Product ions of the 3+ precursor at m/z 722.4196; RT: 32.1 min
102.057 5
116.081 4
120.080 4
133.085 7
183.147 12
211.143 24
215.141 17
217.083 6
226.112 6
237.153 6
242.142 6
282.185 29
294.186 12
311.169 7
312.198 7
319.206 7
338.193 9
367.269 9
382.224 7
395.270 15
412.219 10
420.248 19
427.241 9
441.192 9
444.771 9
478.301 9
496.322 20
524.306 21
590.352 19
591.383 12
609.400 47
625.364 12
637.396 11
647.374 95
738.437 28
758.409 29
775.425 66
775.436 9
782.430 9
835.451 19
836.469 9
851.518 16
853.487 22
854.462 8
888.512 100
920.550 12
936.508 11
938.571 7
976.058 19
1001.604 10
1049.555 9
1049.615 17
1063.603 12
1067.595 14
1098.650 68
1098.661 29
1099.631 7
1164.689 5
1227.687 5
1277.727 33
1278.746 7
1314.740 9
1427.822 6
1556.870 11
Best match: LTPLAIELSEPIIQGGLTTAK, very high
Calculated mass: 2164.2355 Da
Error: +0.7 ppm
Matched intensity: 68%
Backbone bonds with an ion: 14 of 20
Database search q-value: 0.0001
Precursor neutral mass: 2164.237 Da
Ion assignments:
420.248 y4
590.352 y6 +GL
647.374 y7 +G
775.425 y8 +Q
888.512 y9 +I
1001.604 y10 +I
1098.650 y11 +P
1227.687 y12 +E
1314.740 y13 +S
1427.822 y14 +L
1556.870 y15 +E
976.058 y19++
215.141 b2 +LT
312.198 b3 +P
496.322 b5 +LA
609.400 b6 +I
738.437 b7 +E
851.518 b8 +L
938.571 b9 +S
1067.595 b10 +E
1277.727 b12 +PI
758.409 y8-NH3
294.186 b3-H2O
478.301 b5-H2O
591.383 b6-H2O
920.550 b9-H2O
211.143 internal-PL
217.083 internal-SE
524.306 internal-PLAIE
637.396 internal-PLAIEL

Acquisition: Sample conditions: organism: Hordeum vulgare; strain: Golden Promise; material: embryo; extract: phosphopeptide enrichment (HAMMOC, titania). Digestion protease: trypsin. Source instrument: TripleTOF 5600.